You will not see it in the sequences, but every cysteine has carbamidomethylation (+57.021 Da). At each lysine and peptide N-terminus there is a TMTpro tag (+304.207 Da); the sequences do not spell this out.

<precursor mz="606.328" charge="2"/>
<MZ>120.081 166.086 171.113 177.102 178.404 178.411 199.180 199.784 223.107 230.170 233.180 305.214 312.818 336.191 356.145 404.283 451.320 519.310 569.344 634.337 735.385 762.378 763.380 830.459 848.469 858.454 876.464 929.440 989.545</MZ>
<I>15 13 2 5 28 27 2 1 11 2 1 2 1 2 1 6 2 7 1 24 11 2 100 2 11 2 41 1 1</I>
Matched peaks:
166.086 → y1
223.107 → y2
336.191 → y3
404.283 → b1
519.310 → b2
634.337 → b3
763.380 → b4
876.464 → b5
989.545 → b6
858.454 → b5-H2O
735.385 → a4
848.469 → a5
171.113 → int(LG)
120.081 → F immonium
305.214 → whole tag
Proposed sequence: VDDEILGF, probability 0.99
Modified residues: only the fixed ones
Molecular formula: C49[13C]7H87N9[15N]2O18
Share of listed intensity explained: 76%
Cleavages seen: 7 of 7
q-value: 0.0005
Protein match: Lamina-associated polypeptide 2, isoform alpha (TMPO, P42166)
Measured neutral mass: 1210.641 Da
Specificity: one end was not made by the enzyme

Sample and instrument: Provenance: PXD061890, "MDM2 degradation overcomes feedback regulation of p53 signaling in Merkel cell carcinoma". Organism of origin: Homo sapiens. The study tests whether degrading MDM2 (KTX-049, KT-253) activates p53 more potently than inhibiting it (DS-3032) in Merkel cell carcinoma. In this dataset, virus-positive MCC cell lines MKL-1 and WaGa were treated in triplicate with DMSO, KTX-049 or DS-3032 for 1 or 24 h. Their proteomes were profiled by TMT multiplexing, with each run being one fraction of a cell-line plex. Protein digestion was performed with trypsin. The instrument was Orbitrap Fusion Lumos, and the fragmentation method was HCD.